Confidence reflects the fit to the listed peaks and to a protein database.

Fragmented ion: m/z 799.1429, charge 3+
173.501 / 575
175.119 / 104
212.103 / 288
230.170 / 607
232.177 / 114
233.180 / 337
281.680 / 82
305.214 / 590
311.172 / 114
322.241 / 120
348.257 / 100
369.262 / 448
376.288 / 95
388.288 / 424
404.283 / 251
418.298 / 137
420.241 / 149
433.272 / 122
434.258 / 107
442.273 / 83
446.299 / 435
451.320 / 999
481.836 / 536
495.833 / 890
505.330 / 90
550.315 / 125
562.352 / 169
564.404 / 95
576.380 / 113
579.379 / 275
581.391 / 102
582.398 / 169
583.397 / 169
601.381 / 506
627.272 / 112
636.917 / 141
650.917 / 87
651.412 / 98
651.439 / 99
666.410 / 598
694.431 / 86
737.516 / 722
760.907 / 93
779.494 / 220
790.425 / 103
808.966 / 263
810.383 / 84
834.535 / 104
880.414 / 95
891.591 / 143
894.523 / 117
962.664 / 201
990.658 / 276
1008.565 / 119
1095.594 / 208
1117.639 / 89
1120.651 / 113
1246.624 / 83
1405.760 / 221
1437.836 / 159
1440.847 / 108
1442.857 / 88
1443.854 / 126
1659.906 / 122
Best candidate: (tmtpro)-K(tmtpro)PGVPNVSNDLSQK(tmtpro), probability 0.99
Precursor mass error: +0.7 ppm
Intensity explained: 57%
Protein's organism: Rattus norvegicus
Measured neutral mass: 2394.407 Da
Order taken from the database: P2-G3, P5-N6
Explained peaks:
mz,ion
451.320,y_1
495.833,b_4++
737.516,b_1
666.410,y_3
305.214,tag ion
601.381,b_6++
369.262,b_1++
446.299,b_3++
212.103,internal PN
990.658,b_4
579.379,y_2
808.966,b_10++
1405.760,y_10
779.494,y_4
1095.594,y_7
962.664,a_4
562.352,y_2-NH3
891.591,b_3
1008.565,y_6
894.523,y_5
311.172,internal VPN
627.272,internal PNVSND
651.412,b_7++ M+1
650.917,b_7++
694.431,b_8++
281.680,y_2-NH3++

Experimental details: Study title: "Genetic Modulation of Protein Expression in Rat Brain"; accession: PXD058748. Source organism: Rattus norvegicus. Sample details: material: whole brain. Digestion was done with trypsin. The instrument was Orbitrap Fusion, and the fragmentation method was HCD.